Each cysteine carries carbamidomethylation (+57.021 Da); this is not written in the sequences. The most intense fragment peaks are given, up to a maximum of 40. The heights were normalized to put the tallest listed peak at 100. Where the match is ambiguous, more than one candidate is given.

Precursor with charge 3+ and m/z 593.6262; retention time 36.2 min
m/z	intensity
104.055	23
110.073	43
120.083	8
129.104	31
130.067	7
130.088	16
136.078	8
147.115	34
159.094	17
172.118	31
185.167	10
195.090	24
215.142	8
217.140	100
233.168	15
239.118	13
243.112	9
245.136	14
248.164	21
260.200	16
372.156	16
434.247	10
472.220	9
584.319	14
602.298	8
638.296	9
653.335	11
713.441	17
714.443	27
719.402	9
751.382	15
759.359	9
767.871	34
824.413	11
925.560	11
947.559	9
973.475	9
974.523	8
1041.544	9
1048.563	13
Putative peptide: MINDTYGHQTGDSVLK
Reliability: 90%
Chemical formula: C75H119N21O27S
Monoisotopic mass: 1777.8305 Da
Intensity explained: 56%
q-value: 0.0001
Order taken from the database: N3-D4, T5-Y6, G7-Q9, T10-V14
Annotation: y1 147.115; y2 260.200; y7 719.402; y10 1041.544; y12++ 653.335; y14++ 767.871; y15++ 824.413; b2 245.136; y1-H2O 129.104; y1-NH3 130.088; y4-NH3++ 215.142; y14-NH3++ 759.359; a2 217.140; internal-GH 195.090; immonium M 104.055; immonium H 110.073; immonium Y 136.078

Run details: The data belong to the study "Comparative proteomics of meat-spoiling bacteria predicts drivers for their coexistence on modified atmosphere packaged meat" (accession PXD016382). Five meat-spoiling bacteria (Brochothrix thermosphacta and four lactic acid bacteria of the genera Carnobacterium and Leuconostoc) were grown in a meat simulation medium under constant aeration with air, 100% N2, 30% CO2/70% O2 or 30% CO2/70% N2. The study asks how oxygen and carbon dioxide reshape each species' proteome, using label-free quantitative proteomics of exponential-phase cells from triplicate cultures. Experimental condition: material: bacterial cells; medium: meat simulation medium; time: exponential growth phase. Proteins were proteolysed with trypsin. Peptides were fragmented with HCD and the spectra were recorded on Q Exactive HF-X.